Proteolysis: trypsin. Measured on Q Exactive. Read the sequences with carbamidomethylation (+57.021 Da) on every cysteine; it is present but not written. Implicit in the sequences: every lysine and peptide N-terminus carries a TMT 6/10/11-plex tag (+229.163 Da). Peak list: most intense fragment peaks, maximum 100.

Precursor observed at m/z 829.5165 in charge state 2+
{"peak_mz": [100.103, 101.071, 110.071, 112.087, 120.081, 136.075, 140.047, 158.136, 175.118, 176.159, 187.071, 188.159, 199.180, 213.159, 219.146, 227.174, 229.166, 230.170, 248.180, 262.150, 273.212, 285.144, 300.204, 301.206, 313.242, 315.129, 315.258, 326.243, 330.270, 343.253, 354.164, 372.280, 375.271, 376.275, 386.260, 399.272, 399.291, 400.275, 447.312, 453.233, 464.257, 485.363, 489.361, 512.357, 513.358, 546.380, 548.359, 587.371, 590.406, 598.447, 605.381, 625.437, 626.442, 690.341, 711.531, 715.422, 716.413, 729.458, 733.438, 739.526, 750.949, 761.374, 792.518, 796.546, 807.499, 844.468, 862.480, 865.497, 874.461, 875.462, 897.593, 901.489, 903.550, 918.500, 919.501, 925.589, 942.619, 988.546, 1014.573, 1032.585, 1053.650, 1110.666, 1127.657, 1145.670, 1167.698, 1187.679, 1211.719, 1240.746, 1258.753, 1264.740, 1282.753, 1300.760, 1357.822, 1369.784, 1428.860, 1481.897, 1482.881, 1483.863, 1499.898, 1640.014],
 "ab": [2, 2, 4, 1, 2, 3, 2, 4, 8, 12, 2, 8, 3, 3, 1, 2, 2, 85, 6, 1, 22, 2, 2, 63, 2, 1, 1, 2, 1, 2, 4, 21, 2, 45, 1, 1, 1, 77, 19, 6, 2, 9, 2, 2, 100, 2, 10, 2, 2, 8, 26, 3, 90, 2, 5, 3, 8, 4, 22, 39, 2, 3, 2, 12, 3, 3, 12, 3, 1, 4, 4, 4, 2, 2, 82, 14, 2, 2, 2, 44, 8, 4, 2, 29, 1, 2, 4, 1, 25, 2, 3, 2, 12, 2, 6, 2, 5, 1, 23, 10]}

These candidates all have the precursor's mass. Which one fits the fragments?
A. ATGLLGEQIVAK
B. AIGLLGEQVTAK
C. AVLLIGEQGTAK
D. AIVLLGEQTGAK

C. b and y ions that find a matching peak: 7 for A, 8 for B, 22 for C and 18 for D.

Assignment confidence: very strong, 99%
What each peak is:
101.071 → imm. Q
187.071 → GE internal
199.180 → LL-CO internal
213.159 → VL internal
227.174 → LL internal
230.170 → tag ion
273.212 → a1
301.206 → b1
315.129 → GEQ internal
326.243 → VLL internal
372.280 → a2
376.275 → y1
400.275 → b2
447.312 → y2
485.363 → a3
513.358 → b3
548.359 → y3
587.371 → y4-H2O
598.447 → a4
605.381 → y4
626.442 → b4
711.531 → a5
715.422 → y5-H2O
716.413 → y5-NH3
733.438 → y5
739.526 → b5
796.546 → b6
844.468 → y6-H2O
862.480 → y6
897.593 → a7
901.489 → y7-H2O
919.501 → y7
925.589 → b7
1014.573 → y8-H2O
1032.585 → y8
1053.650 → b8
1110.666 → b9
1127.657 → y9-H2O
1145.670 → y9
1211.719 → b10
1240.746 → y10-H2O
1258.753 → y10
1264.740 → b11-H2O
1282.753 → b11
1357.822 → y11